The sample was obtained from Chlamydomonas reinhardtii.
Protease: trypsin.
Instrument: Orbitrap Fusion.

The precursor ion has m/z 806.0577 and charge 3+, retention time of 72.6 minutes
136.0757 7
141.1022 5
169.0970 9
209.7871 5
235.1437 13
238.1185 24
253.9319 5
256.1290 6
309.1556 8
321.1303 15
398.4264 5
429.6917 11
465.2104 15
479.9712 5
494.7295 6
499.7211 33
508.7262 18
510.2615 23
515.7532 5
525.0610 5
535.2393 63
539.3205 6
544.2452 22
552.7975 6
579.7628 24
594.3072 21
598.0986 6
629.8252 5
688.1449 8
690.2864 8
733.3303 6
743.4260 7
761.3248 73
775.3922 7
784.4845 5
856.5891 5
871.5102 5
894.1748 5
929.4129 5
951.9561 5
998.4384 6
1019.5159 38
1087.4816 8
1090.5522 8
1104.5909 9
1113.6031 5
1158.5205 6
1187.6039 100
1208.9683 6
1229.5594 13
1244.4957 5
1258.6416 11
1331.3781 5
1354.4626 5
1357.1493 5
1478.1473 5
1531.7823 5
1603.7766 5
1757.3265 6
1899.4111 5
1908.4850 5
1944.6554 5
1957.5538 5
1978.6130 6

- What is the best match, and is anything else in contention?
  M(ox)RDEAAAPASAAAPAPFLTEEQR
Confidence: confident, 99%

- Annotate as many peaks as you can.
  141.1022 AP-CO internal, 169.0970 AP internal, 238.1185 PAS-H2O internal, 256.1290 PAS internal, 429.6917 b8++, 465.2104 b9++, 499.7211 b10-H2O++, 508.7262 b10++, 510.2615 y8++, 535.2393 b11-H2O++, 544.2452 b11++, 579.7628 b12++, 594.3072 y10++, 629.8252 y11++, 690.2864 b6, 733.3303 a7, 761.3248 b7, 775.3922 y6, 929.4129 b9, 998.4384 b10-H2O, 1019.5159 y8, 1087.4816 b11, 1090.5522 y9, 1158.5205 b12, 1187.6039 y10, 1229.5594 b13, 1258.6416 y11

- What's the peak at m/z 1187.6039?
  The identity of the m/z 1187.6039 peak is y10: the last 10 residues (PAPFLTEEQR), charge 1+.

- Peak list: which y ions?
  y6, y8, y9, y10 and y11.

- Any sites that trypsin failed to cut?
  No cut occurred after R2, so the count is 1.

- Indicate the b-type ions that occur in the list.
  b6, b7, b8, b9, b10, b11, b12 and b13.